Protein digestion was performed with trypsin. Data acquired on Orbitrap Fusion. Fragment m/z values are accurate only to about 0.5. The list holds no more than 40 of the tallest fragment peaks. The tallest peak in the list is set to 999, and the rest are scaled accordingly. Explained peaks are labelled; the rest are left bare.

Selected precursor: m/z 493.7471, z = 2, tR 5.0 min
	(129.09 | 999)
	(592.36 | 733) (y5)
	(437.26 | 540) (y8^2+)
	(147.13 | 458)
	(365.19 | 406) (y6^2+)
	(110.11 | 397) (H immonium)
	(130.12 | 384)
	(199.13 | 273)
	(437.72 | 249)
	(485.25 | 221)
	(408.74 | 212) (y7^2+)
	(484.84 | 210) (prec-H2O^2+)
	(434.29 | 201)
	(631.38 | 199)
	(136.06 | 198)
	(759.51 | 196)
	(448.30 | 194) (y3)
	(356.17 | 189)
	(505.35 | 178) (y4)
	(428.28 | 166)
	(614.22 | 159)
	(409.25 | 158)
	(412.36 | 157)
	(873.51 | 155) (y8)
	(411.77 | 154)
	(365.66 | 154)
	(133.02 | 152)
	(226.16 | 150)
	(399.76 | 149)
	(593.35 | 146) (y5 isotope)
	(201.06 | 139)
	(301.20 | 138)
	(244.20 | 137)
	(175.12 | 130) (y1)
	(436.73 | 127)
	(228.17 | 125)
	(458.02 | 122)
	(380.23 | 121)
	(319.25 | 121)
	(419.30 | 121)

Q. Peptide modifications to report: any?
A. Affirmative: carbamidomethylation on C7.

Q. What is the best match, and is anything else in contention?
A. IGSHSGC(cam)LR
Confidence: very high
Close rivals: none

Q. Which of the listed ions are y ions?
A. y1, y3, y4, y5, y6, y7 and y8.

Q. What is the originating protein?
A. Aminotransferase class I and II (Nmar_1557, A9A5X5), residues 327 to 335.